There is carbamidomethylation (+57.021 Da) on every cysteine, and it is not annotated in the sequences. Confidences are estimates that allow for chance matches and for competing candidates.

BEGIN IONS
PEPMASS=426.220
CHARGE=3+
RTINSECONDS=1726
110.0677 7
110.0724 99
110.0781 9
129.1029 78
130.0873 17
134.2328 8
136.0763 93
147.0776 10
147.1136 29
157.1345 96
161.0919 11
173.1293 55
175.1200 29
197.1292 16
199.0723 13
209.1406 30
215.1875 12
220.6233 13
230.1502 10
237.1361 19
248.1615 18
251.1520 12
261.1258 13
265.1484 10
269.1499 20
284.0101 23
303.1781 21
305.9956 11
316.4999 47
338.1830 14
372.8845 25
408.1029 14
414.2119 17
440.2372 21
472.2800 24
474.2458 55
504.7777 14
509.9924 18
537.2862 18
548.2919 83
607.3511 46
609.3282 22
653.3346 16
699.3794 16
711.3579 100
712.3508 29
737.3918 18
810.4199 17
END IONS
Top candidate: [Acetyl]-SSLHVSSPHQR (firm)
PTMs: acetylation on the N-terminus; Theoretical neutral mass: 1275.6320 Da; Share of listed intensity explained: 41%; Bond coverage: 8 of 10; Protein match: Popeye domain-containing protein 1 (POPDC1, Q8NE79); Organism: Homo sapiens; Precursor neutral mass: 1275.638 Da; Residues whose order the peaks leave open: S1-L3
Fragment ions:
* 110.0724 = imm(H)
* 175.1200 = y1+
* 199.0723 = b2-H2O+
* 220.6233 = y3++
* 269.1499 = y4++
* 303.1781 = y2+
* 316.4999 = y8+++
* 338.1830 = internal SLH
* 440.2372 = y3+
* 474.2458 = y8++
* 537.2862 = y4+
* 548.2919 = b5-H2O+
* 653.3346 = b6+
* 711.3579 = y6+
* 810.4199 = y7+

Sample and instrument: Sample: Homo sapiens. Fragmentation: HCD.